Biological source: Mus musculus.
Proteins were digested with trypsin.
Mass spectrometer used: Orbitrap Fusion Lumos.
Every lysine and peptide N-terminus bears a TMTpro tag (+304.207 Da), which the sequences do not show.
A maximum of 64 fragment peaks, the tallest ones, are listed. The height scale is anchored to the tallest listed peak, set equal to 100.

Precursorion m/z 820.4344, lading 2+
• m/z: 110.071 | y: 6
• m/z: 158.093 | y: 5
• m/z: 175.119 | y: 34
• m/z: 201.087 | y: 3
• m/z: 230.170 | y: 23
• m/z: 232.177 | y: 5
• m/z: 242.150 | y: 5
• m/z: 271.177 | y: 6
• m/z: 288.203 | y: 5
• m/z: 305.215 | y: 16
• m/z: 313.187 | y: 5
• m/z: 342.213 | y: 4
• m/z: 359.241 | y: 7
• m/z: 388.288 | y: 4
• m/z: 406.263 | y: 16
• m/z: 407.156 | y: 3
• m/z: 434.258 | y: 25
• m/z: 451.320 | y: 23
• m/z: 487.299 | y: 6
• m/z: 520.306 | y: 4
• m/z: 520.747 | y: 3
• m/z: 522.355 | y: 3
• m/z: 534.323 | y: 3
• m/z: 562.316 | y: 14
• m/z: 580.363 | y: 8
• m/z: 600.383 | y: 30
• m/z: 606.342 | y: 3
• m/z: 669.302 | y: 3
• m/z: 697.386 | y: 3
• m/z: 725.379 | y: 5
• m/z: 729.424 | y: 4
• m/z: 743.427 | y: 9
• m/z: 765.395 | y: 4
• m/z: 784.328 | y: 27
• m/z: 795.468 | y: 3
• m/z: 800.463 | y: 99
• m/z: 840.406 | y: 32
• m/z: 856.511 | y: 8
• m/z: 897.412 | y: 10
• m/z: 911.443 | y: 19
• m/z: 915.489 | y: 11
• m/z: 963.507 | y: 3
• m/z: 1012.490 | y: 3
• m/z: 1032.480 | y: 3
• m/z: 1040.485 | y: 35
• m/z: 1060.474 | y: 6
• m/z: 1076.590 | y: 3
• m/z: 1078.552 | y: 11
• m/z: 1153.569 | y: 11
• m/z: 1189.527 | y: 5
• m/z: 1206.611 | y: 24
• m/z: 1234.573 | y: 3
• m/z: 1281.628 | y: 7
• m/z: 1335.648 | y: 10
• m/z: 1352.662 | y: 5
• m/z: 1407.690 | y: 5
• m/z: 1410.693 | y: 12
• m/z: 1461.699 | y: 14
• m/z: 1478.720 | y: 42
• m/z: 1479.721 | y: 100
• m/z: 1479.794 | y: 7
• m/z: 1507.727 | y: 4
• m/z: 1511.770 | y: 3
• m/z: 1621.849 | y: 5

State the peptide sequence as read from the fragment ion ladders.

The neutral mass calculated from the precursor m/z 820.4344 and charge 2+ is 1638.854 Da.

y ladder, starting at 19.018 for water plus a proton, read from the C-terminus:
y1 175.119: +156.101 = R
y2 288.203: +113.084 = L/I
y3 359.241: +71.038 = A
y4 487.299: +128.058 = Q
y5 600.383: +113.084 = L/I
y6 729.424: +129.041 = E
y7 800.463: +71.039 = A
y8 915.489: +115.026 = D
y9 1078.552: +163.063 = Y
y10 1206.611: +128.059 = Q
From the last y ion up to MH+: 433.25 = E with the terminal +304.21

b series from the N-terminal end, starting value H+ (1.007):
b1 434.258: +433.251 = E with the terminal +304.21
b2 562.316: +128.058 = Q
b3 725.379: +163.063 = Y
b4 840.406: +115.027 = D
b5 911.443: +71.037 = A
b6 1040.485: +129.042 = E
b7 1153.569: +113.084 = L/I
b8 1281.628: +128.059 = Q
b9 1352.662: +71.034 = A
Last b -> MH+ - H2O (whole peptide): 269.19 = a gap that may be L/I + R (this step gives no order)

The peptide EQYDAELQALR is the match, with a theoretical mass of 1638.854 Da. Caveat: nothing in these steps tells L from I.

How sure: high, 99%
Fragment assignments: 158.093 y1-NH3+, 175.119 y1+, 201.087 int. AE, 242.150 int. LQ, 271.177 y2-NH3+, 288.203 y2+, 305.215 whole tag, 313.187 int. LQA, 342.213 y3-NH3+, 359.241 y3+, 406.263 a1+, 407.156 int. QYD, 434.258 b1+, 487.299 y4+, 534.323 a2+, 562.316 b2+, 600.383 y5+, 697.386 a3+, 725.379 b3+, 729.424 y6+, 800.463 y7+, 840.406 b4+, 911.443 b5+, 915.489 y8+, 1012.490 a6+, 1040.485 b6+, 1078.552 y9+, 1153.569 b7+, 1206.611 y10+, 1281.628 b8+, 1335.648 b9-NH3+, 1352.662 b9+